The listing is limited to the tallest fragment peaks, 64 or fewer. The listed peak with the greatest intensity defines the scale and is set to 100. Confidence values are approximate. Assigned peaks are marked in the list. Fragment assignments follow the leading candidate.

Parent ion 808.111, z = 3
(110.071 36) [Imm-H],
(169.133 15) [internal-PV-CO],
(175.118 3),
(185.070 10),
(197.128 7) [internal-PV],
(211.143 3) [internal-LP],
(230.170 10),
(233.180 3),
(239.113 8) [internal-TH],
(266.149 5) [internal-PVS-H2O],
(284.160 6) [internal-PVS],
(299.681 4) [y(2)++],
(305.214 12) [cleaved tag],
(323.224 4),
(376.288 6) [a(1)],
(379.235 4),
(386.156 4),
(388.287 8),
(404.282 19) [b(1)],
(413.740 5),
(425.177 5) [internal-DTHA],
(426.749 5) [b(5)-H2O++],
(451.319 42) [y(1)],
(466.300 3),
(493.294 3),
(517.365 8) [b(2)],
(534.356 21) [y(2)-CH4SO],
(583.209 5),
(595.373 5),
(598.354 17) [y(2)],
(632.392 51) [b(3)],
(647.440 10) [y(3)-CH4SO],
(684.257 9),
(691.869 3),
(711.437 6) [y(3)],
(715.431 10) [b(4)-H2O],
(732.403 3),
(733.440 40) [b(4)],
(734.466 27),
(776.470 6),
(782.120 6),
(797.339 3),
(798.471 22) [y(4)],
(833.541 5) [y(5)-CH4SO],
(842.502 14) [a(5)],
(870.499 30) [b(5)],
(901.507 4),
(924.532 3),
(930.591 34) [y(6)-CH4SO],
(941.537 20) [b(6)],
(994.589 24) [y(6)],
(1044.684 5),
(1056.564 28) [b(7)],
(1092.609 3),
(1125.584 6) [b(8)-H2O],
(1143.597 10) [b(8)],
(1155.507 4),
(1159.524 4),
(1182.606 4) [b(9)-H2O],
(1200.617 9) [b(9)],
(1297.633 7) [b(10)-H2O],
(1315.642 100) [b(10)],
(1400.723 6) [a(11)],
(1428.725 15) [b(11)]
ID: [TMTpro]-VLDTHADSGDLPVSLM[Oxidation]K[TMTpro] 99%
Modified residues: a TMTpro tag on the N-terminus, oxidation on M16 and a TMTpro tag on K17
Formula: C93[13C]14H178N22[15N]4O34S
Share of listed intensity explained: 82%
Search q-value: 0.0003
Protein: Microtubule-associated protein (Map4, A0A0G2JFH2)
Position in protein: 909-925
Measured neutral mass: 2421.311 Da
Order not fixed by the main ion series: P12-V13

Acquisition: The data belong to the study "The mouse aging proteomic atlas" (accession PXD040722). The material is from Mus musculus. Experimental condition: strain: C57BL/6J; genotype: wild type; mixed in run: ages 6, 15, 24 and 30 months. Protease used: trypsin. The instrument used was Orbitrap Fusion Lumos.